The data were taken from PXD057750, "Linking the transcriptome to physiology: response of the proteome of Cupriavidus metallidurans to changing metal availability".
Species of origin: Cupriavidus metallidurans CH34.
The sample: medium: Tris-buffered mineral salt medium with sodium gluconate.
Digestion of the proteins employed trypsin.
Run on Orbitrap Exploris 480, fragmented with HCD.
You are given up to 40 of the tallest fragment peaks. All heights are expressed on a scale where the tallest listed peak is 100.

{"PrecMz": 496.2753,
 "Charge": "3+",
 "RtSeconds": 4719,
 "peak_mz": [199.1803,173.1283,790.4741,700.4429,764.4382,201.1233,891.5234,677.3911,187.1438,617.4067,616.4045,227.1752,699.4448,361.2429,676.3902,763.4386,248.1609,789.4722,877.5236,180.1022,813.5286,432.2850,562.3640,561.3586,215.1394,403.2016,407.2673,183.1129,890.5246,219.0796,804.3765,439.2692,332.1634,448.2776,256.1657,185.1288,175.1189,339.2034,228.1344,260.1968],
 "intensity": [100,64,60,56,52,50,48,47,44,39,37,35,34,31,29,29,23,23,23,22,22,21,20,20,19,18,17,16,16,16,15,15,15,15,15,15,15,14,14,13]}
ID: INITLKELEEER
Est. probability: 0.90
Alternative assignments: n/a
Modifications: none; Chemical formula: C64H111N17O23; Error: +0.1 ppm; Bonds covered: 3 of 11; Source protein: Malate dehydrogenase (mdh, Q1LKG0)
Assigned peaks:
175.1189	y1
228.1344	b2
804.3765	y6
Looks chimeric with: VTIDLSTLK (2+), giving b2 201.1233, y2 260.1968, y3 361.2429, y4 448.2776, y5 561.3586, y6 676.3902, y7 789.4722, y8 890.5246